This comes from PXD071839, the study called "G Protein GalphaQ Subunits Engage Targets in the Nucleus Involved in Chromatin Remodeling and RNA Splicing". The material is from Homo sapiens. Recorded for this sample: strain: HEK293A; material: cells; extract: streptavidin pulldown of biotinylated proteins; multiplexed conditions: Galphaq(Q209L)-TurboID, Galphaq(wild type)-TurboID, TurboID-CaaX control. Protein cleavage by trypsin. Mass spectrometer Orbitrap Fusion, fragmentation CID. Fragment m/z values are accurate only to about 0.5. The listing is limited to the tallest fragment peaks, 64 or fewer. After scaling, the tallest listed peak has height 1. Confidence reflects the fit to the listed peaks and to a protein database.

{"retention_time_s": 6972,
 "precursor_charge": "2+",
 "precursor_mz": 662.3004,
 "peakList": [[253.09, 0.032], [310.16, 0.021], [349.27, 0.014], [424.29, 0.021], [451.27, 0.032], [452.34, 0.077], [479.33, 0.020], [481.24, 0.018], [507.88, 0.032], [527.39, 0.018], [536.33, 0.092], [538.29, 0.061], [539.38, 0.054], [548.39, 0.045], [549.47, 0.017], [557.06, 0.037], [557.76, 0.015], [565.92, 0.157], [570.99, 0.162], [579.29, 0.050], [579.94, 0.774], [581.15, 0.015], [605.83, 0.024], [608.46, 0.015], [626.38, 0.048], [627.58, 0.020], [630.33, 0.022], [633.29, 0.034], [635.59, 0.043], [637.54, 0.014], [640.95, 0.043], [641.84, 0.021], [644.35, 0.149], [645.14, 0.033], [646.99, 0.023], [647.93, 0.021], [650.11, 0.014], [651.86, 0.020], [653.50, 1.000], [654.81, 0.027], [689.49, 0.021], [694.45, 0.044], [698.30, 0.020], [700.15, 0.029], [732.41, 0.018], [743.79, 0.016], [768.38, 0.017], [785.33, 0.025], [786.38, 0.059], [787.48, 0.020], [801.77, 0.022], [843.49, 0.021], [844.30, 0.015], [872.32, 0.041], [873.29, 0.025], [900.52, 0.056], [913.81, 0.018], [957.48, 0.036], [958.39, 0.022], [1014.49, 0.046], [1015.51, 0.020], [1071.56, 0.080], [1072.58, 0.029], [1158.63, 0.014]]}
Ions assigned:
- 253.09: y2
- 310.16: y3
- 538.29: y7
- 785.33: y9
- 872.32: y10
- 452.34: b1
- 539.38: b2
- 626.38: b3
- 786.38: b4
- 843.49: b5
- 900.52: b6
- 957.48: b7
- 1014.49: b8
- 1071.56: b9
- 768.38: b4-H2O
- 653.50: prec-H2O²⁺
- 787.48: b4 M+1
- 873.29: y10 M+1
- 958.39: b7 M+1
- 1015.51: b8 M+1
- 1072.58: b9 M+1
Candidates, best first:
1. (tmtpro)-FSSC(cam)GGGGGSF [confident, 99%]
Formula: C50[13C]7H83N13[15N]2O19S
Calculated mass: 1322.5886 Da
Mass error: -1.8 ppm
Share of listed intensity explained: 44%
Bonds covered: 9 of 10
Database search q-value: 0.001
Protein: Keratin, type II cytoskeletal 1 (KRT1, P04264)
Cleavage: one end was not made by the enzyme